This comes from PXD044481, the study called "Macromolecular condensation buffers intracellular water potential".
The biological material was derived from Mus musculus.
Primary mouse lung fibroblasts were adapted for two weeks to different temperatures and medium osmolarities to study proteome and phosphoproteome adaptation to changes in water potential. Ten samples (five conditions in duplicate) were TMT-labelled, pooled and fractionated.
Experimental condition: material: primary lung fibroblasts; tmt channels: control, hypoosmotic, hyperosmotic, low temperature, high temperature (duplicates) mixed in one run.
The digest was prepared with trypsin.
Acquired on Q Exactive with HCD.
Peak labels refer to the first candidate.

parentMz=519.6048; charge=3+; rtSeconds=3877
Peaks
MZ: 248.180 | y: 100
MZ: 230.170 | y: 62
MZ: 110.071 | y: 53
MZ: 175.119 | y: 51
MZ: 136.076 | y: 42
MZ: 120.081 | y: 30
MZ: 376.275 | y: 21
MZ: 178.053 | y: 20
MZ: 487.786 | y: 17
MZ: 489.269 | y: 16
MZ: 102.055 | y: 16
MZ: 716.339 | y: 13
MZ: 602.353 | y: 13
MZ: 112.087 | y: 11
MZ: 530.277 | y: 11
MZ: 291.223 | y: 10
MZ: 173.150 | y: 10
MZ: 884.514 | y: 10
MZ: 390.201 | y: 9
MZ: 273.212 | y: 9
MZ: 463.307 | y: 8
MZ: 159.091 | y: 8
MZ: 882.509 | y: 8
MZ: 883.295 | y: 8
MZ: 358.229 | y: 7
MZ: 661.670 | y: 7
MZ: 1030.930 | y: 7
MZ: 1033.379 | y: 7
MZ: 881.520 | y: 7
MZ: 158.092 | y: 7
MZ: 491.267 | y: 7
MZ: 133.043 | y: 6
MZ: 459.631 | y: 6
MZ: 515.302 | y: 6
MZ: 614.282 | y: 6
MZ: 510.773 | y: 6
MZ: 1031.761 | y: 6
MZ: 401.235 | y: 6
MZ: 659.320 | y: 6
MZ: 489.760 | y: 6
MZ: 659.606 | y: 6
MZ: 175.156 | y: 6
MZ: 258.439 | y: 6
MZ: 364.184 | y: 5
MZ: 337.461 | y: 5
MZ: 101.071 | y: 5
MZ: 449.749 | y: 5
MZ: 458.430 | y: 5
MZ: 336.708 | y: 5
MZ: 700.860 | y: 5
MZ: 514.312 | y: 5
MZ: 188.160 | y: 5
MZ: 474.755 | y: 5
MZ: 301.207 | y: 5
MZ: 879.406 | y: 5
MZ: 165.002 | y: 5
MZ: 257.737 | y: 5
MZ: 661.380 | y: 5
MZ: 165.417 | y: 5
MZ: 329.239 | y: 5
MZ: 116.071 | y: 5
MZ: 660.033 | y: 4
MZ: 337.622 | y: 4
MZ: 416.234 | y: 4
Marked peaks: y1 +R 175.119 | y7(2+) 449.749 | b2 +(+229.16)-GN 401.235 | b3 +E 530.277 | b4 +E 659.320 | b5 +G 716.339 | b6 +Y 879.406 | y1-NH3 158.092 | y4-NH3 514.312 | y5-NH3 661.380 | immonium E 102.055 | immonium R-NH3 112.087 | immonium F 120.081 | immonium Y 136.076 | tag ion 230.170
Top hit: (+229.16)-GNEEGYFVTRR [firm, 99%]
Molecular formula: C65[13C]4H106N19[15N]O21; Precursor error: -1.3 ppm; Organism: Mus musculus; Precursor neutral mass: 1555.793 Da; Order not fixed by the main ion series: G1-N2, F7-R10